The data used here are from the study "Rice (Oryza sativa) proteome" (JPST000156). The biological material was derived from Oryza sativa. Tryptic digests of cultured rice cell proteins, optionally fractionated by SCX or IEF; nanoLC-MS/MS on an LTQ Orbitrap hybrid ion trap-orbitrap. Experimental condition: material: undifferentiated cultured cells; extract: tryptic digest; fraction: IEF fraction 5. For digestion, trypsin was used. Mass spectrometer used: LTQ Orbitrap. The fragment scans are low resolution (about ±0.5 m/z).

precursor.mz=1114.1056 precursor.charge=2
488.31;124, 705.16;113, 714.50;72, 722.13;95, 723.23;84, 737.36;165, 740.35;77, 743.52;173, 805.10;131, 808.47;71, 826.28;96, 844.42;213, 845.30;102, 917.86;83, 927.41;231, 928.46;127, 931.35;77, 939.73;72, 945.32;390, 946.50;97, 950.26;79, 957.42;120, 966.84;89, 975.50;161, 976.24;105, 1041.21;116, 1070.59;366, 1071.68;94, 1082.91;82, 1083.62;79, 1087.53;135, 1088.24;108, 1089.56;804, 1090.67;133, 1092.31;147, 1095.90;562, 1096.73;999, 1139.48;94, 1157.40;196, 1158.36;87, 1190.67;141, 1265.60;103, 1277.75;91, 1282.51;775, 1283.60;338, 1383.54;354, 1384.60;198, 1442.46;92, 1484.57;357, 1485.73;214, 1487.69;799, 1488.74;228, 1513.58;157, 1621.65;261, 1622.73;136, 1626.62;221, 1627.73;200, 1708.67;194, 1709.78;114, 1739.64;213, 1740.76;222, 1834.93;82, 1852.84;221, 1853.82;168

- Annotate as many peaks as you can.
  488.31 = y4; 714.50 = y6 +LL; 957.42 = y9 +TAA; 1070.59 = y10 +L; 1282.51 = y12 +PD; 1383.54 = y13 +T; 1484.57 = y14 +T; 1621.65 = y15 +H; 1708.67 = y16 +S; 939.73 = y18^2+ +GL; 844.42 = b8; 945.32 = b9 +T; 1157.40 = b11 +PD; 1442.46 = b14 +LTA; 1513.58 = b15 +A; 1626.62 = b16 +L; 1739.64 = b17 +L; 1852.84 = b18 +L; 1265.60 = y12-NH3; 826.28 = b8-H2O; 1139.48 = b11-H2O; 1834.93 = b18-H2O; 927.41 = b9-H2O or b18^2+; 845.30 = b8 iso1; 946.50 = b9 iso1; 1071.68 = y10 iso1; 1158.36 = b11 iso1; 1283.60 = y12 iso1; 1384.60 = y13 iso1; 1485.73 = y14 iso1; 1622.73 = y15 iso1; 1627.73 = b16 iso1; 1709.78 = y16 iso1; 1740.76 = b17 iso1; 1853.82 = b18 iso1

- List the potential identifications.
  YNAGLSHTTPDLTAALLLNNK
Probability: 0.99

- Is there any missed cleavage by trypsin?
  No.

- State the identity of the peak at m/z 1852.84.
  Ion: b18. m/z: 1852.84. Corresponds to the first 18 residues (YNAGLSHTTPDLTAALLL), charge 1+.

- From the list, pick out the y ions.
  y4, y6, y9, y10, y12, y13, y14, y15, y16 and y18.